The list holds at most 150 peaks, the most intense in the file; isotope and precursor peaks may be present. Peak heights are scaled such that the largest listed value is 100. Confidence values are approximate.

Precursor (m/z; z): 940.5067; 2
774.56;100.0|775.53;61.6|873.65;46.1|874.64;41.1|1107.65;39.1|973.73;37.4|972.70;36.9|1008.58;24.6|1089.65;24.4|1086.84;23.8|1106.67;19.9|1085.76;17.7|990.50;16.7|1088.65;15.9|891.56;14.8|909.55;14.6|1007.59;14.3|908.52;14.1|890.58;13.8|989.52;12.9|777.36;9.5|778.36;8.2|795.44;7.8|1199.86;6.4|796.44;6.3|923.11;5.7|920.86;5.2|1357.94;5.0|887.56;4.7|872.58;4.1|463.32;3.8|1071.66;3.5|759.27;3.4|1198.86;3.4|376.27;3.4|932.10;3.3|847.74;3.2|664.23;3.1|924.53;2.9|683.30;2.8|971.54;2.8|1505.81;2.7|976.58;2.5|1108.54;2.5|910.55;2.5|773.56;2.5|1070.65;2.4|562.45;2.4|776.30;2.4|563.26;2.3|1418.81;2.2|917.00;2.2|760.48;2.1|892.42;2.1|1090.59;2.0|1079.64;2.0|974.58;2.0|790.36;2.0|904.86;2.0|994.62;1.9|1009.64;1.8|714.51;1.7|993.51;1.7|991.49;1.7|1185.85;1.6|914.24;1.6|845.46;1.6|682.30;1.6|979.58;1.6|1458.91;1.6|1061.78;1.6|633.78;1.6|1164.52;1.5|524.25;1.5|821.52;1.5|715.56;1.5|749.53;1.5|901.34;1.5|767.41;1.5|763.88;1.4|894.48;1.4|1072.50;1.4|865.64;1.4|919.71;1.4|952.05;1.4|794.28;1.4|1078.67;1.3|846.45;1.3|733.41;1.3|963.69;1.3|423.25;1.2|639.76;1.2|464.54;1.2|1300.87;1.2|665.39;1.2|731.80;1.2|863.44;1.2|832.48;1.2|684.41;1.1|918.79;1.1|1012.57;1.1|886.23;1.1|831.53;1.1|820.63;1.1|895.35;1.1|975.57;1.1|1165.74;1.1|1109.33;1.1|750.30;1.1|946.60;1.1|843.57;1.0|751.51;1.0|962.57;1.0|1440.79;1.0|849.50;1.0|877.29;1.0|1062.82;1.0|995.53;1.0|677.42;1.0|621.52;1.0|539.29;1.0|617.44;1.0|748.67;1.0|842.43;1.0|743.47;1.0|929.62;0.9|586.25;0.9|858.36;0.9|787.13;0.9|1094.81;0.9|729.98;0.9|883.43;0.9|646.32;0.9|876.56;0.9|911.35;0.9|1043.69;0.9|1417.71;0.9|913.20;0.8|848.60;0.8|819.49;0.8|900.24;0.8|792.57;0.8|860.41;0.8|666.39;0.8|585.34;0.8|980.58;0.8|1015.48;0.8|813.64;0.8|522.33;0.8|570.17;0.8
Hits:
1) C[Carbamidomethyl]DFTGTLIVVPDVSK[TMT6plex] (very strong, 99%)
Calculated monoisotopic mass: 1878.9964 Da
Cleavages seen: 8 of 14
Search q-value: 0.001
From protein: DNA replication licensing factor MCM6 (MCM6, Q14566)
Residues: 242-256
Precursor neutral mass: 1878.999 Da
Order not shown by the fragments: C1-T6, P11-D12
Annotation:
376.27 → y1
463.32 → y2
562.45 → y3
664.23 → b6-H2O
665.39 → b6-H2O 13C
774.56 → y5
775.53 → y5 13C
777.36 → b7-H2O
795.44 → b7
873.65 → y6
890.58 → b8-H2O
908.52 → b8
972.70 → y7
989.52 → b9-H2O
1007.59 → b9
1085.76 → y8
1088.65 → b10-H2O
1089.65 → b10-NH3
1090.59 → b10-NH3 13C
1106.67 → b10
1198.86 → y9

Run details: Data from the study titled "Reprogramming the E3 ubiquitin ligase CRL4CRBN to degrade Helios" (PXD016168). The analysed material came from Homo sapiens. The digest was prepared with trypsin. The spectra come from Orbitrap Fusion Lumos, and fragmentation was by CID. The fragment scans are low resolution (about ±0.5 m/z).